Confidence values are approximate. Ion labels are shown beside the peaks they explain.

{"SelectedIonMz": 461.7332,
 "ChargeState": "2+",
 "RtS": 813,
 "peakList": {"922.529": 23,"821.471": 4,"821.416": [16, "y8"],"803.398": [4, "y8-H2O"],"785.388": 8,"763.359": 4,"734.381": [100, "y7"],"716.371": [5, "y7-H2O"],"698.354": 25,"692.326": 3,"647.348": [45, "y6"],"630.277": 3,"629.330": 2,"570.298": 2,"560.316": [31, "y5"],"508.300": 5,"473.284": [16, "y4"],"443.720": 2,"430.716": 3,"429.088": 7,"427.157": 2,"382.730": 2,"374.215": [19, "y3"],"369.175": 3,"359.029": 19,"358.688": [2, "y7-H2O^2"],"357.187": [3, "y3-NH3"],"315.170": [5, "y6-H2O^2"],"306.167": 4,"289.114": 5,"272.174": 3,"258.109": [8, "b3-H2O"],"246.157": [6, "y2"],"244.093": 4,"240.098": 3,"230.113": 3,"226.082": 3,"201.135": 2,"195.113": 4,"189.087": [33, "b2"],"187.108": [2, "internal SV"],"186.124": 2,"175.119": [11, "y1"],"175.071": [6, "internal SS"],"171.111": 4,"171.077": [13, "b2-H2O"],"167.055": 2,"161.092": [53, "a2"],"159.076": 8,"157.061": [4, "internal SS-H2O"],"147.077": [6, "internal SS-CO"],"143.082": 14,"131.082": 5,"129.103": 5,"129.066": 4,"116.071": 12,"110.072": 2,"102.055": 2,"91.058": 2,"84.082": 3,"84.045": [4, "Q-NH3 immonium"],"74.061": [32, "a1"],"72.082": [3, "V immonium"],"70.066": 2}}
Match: TSSSSVQAR (99%)
Modifications: none | Chemical formula: C35H63N13O16 | Theoretical neutral mass: 921.4516 Da | Precursor error: +0.3 ppm | Explained intensity: 66% | Bond coverage: 8 of 8 | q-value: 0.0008 | Protein match: Apoptotic chromatin condensation inducer in the nucleus (ACIN1, Q9UKV3) | Organism: Homo sapiens | Precursor neutral mass: 921.452 Da

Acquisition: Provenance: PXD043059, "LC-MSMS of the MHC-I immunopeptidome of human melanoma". The biological material was derived from Homo sapiens. Experimental condition: extract: MHC class I immunoprecipitated peptides. Keep in mind that nobody digested this sample with a protease before measuring it. For these measurements the instrument was orbitrap.